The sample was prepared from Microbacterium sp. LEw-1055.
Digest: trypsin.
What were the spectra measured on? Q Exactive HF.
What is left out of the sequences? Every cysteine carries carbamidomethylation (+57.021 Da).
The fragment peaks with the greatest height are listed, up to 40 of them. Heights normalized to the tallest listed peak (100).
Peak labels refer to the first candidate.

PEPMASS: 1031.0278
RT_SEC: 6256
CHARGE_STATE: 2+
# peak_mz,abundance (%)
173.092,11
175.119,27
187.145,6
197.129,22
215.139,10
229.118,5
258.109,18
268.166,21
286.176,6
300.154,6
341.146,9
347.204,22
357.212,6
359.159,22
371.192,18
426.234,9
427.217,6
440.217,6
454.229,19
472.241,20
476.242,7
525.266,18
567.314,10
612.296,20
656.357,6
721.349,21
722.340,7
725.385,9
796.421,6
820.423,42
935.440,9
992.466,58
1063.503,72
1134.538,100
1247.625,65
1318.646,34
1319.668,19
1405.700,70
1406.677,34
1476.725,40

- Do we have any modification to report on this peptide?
  No reportable modification.

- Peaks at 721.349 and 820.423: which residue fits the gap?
  Observed difference: 99.074. Matching residue: valine (V). Residue mass: 99.068.

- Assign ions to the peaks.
  internal TA 173.09; y1 175.12; a2 187.15; b2-H2O 197.13; b2 215.14; internal DL 229.12; internal AAD 258.11; b3-H2O 268.17; b3 286.18; internal ADL 300.15; y3 347.20; b4 357.21; internal TAAD 359.16; internal AADL 371.19; b5-H2O 454.23; b5 472.24; y4 476.24; b6-H2O 567.31; b7 656.36; y7 721.35; b8-H2O 725.39; b9-H2O 796.42; y8 820.42; y9 935.44; y10 992.47; y11 1063.50; y12 1134.54; y13 1247.63; y14 1318.65; y15 1405.70; y16 1476.73

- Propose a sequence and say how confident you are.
  #1 LTAADLASALAAGDVSSAEATR (0.99)